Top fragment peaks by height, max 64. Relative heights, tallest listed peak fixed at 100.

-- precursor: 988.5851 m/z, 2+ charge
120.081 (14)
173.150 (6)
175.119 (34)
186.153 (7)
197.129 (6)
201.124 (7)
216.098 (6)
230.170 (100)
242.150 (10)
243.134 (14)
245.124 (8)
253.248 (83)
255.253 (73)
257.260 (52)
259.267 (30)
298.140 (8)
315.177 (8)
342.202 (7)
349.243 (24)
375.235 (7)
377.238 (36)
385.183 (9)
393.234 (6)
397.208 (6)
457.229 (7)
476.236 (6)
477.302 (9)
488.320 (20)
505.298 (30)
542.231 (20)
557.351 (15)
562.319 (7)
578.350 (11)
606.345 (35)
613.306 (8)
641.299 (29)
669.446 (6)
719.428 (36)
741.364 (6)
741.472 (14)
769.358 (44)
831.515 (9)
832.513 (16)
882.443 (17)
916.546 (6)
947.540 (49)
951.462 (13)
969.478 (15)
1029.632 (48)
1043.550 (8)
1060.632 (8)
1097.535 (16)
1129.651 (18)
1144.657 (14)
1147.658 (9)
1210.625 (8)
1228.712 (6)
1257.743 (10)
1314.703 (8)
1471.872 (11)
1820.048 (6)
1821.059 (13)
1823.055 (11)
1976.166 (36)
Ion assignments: y1 +R = 175.119, y3 +LS = 375.235, y4 +I = 488.320, y8 = 916.546, y9 +L = 1029.632, y10 +D = 1144.657, y11 +I = 1257.743, y13 +TL = 1471.872, b1 +(tmt)-F = 377.238, b2 +Q = 505.298, b3 +T = 606.345, b4 +L = 719.428, b5 +I = 832.513, b6 +D = 947.540, b7 +L = 1060.632, b8 +S = 1147.658, y2-NH3 = 245.124, b8-H2O = 1129.651, b9-H2O = 1228.712, a1 = 349.243, a2 = 477.302, a3 = 578.350, prec = 1976.166, internal-LID = 342.202, imm F = 120.081, tag ion = 230.170
Plausible peptides:
1. (tmt)-FQTLIDLSVIEILSR (prob. 99%)
Modified residues: a TMT 6/10/11-plex tag on the N-terminus | Molecular formula: C88[13C]4H155N20[15N]O26 | Monoisotopic mass: 1975.1557 Da | Bond coverage: 11 of 14 | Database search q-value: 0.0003 | Observed mass: 1975.156 Da

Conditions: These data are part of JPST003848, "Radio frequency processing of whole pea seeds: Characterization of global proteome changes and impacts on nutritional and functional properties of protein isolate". Species of origin: Lathyrus oleraceus subsp. oleraceus. Conditions of this sample: material: seed protein isolate. Digested with trypsin. Recorded on Q Exactive.